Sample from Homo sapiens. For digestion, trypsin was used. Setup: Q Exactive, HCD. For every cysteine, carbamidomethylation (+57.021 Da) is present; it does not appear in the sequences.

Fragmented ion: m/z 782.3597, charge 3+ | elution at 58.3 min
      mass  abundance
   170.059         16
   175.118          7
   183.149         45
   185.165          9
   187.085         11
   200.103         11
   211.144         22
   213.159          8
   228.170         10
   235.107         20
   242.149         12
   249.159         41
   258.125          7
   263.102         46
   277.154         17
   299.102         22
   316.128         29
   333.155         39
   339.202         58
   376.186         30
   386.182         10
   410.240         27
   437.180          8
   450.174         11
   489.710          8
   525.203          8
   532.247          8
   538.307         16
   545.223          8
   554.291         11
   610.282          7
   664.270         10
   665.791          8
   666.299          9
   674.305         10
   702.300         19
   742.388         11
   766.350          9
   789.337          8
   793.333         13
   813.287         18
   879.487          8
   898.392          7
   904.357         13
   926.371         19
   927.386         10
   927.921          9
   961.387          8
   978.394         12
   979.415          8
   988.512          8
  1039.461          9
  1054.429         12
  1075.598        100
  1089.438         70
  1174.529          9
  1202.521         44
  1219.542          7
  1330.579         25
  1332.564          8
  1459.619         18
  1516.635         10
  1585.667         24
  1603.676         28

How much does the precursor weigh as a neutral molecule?
Result 2344.057 Da; calc: (m/z − 1.00728) × 3.

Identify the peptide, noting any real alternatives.
1) YLCGAHSDGQLQEGSPIQAWQ, probability 99%

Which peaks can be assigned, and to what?
| m/z | ion |
|---|---|
| 249.159 | a2 |
| 277.154 | b2 |
| 316.128 | y2-NH3 |
| 333.155 | y2 |
| 339.202 | int. PIQ |
| 386.182 | y3-H2O |
| 410.240 | int. PIQA |
| 437.180 | b3 |
| 532.247 | y4 |
| 545.223 | b10(2+) |
| 665.791 | b12(2+) |
| 674.305 | a6 |
| 702.300 | b6 |
| 742.388 | y6 |
| 789.337 | b7 |
| 793.333 | b15-H2O(2+) |
| 898.392 | b17-H2O(2+) |
| 904.357 | b8 |
| 961.387 | b9 |
| 1089.438 | b10 |
| 1174.529 | a11 |
| 1202.521 | b11 |
| 1330.579 | b12 |
| 1459.619 | b13 |
| 1516.635 | b14 |
| 1585.667 | b15-H2O |
| 1603.676 | b15 |

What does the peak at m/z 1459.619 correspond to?
The identity of the m/z 1459.619 peak is b13: the first 13 residues (YLCGAHSDGQLQE), charge 1+.